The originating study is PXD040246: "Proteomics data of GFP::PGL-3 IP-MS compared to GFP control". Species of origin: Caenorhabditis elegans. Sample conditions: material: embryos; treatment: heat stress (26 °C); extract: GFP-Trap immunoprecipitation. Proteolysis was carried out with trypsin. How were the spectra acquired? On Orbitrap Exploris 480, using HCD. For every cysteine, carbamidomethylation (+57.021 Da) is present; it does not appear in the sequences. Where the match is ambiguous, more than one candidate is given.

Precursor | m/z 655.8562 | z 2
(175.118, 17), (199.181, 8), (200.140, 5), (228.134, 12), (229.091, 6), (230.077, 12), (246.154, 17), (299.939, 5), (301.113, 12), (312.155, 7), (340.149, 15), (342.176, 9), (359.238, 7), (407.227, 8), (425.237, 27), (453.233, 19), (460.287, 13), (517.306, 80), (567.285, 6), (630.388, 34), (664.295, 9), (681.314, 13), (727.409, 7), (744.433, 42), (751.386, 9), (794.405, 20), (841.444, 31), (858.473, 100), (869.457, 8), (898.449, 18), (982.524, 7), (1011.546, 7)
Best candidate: (-17.03)-QDLINNLGTIAR
Confidence: secure, 99%
Other candidates: n/a
PTMs: cyclisation to pyroglutamate on the N-terminus
Calculated monoisotopic mass: 1309.6990 Da
Mass error: -0.9 ppm
Matched intensity: 83%
Bonds covered: 9 of 11
Protein's organism: Caenorhabditis elegans
Order taken from the database: Q1-L3
Fragment matches:
(175.118, 17) (y1), (199.181, 8) (n/a), (200.140, 5) (int(IN-CO)), (228.134, 12) (int(IN)), (229.091, 6) (int(NN)), (230.077, 12) (n/a), (246.154, 17) (y2), (299.939, 5) (n/a), (301.113, 12) (n/a), (312.155, 7) (a3), (340.149, 15) (b3), (342.176, 9) (int(INN)), (359.238, 7) (y3), (407.227, 8) (n/a), (425.237, 27) (a4), (453.233, 19) (b4), (460.287, 13) (y4), (517.306, 80) (y5), (567.285, 6) (n/a), (630.388, 34) (y6), (664.295, 9) (b6-NH3), (681.314, 13) (b6), (727.409, 7) (y7-NH3), (744.433, 42) (y7), (751.386, 9) (n/a), (794.405, 20) (b7), (841.444, 31) (y8-NH3), (858.473, 100) (y8), (869.457, 8) (n/a), (898.449, 18) (n/a), (982.524, 7) (n/a), (1011.546, 7) (n/a)